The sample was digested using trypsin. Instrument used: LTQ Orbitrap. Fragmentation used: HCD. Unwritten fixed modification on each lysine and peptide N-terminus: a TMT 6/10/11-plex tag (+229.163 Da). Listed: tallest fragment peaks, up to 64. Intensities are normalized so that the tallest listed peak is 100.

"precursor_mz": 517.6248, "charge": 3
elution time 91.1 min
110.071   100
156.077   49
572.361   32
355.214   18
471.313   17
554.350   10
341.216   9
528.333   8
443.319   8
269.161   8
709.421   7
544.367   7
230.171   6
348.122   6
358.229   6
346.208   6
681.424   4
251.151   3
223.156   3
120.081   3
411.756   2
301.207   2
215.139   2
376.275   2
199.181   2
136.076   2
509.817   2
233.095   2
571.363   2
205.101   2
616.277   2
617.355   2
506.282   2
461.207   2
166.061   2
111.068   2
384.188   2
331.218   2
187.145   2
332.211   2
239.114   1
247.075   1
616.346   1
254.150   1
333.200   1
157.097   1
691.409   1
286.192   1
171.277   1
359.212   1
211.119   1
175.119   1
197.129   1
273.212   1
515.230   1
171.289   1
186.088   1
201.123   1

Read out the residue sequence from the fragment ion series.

Since the precursor at m/z 517.6248 has charge 3+, its neutral mass is 1549.853 Da.

Reading from the C-terminal end, the y series starts at water plus a proton (19.018):
y1 156.077: +137.059 = H
y2 269.161: +113.084 = L/I
y3 384.188: +115.027 = D
y4 515.230: +131.042 = M
y5 616.277: +101.047 = T
The last y ion falls 934.58 short of MH+, which corresponds to a gap, not read here

In the b series, reading runs from the N-terminus and begins at a proton (1.007):
b1 301.207: +300.200 = A with the terminal +229.16
b2 358.229: +57.022 = G
b3 471.313: +113.084 = L/I
b4 572.361: +101.048 = T
b5 709.421: +137.060 = H

From b 709.421, y 616.277 and the neutral mass: 226.17 = possibly L/I + L/I

Together the steps give AGLTH(226.17 Da)TMDLH, with each open stretch written as its mass. L is written for L/I.

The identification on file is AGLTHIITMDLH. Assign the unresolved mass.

226.17 = II (calculated 226.168)
Peptide mass: 1549.849 Da (calculated).

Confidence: 0.85
Other contenders: AGLTHLITMDLH	0.10
Fragment assignments (top candidate):
110.071	imm H
156.077	y1
187.145	internal LT-CO
197.129	internal LT-H2O
205.101	internal TM-CO
211.119	internal TH-CO
215.139	internal LT
230.171	tag ion
233.095	internal TM
239.114	internal TH
247.075	internal MD
251.151	y2-H2O
269.161	y2
273.212	a1
301.207	b1
346.208	b5-H2O²⁺
348.122	internal TMD
355.214	b5²⁺
358.229	b2
384.188	y3
411.756	b6²⁺
443.319	a3
461.207	internal ITMD
471.313	b3
509.817	b8-H2O²⁺
515.230	y4
544.367	a4
554.350	b4-H2O
572.361	b4
616.277	y5
681.424	a5
691.409	b5-H2O
709.421	b5